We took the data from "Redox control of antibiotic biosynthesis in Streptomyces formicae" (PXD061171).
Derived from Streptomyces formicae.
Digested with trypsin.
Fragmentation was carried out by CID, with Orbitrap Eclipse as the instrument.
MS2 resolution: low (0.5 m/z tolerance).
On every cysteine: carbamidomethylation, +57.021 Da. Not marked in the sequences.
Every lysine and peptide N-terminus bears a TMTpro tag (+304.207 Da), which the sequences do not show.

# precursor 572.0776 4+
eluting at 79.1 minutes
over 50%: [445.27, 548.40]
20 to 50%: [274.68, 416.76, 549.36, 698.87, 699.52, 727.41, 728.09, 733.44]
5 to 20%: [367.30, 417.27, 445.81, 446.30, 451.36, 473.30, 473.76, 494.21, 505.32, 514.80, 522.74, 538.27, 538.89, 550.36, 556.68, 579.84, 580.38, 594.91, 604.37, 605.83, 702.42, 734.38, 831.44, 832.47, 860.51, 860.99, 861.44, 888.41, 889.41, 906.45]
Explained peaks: 548.40 [y_2] | 445.27 [b_6²⁺] | 416.76 [b_5²⁺] | 733.44 [b_4] | 274.68 [y_2²⁺] | 727.41 [y_11²⁺] | 549.36 [y_2 M+1] | 698.87 [y_10²⁺] | 860.51 [b_14-H2O²⁺] | 538.27 [b_8²⁺] | 734.38 [b_4 M+1] | 605.83 [y_8²⁺] | 832.47 [b_5] | 604.37 [b_3] | 451.36 [y_1] | 505.32 [b_2] | 594.91 [b_9²⁺]
Ranked matches: {"TVVEVGGEIDVYTAPK": 0.99}
Modified residues: only the fixed ones | Error: +0.1 ppm | Matched intensity: 66% | Cleavages seen: 9 of 15 | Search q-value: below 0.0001 | Order not fixed by the main ion series: T1-V2, G7-E8, D10-A14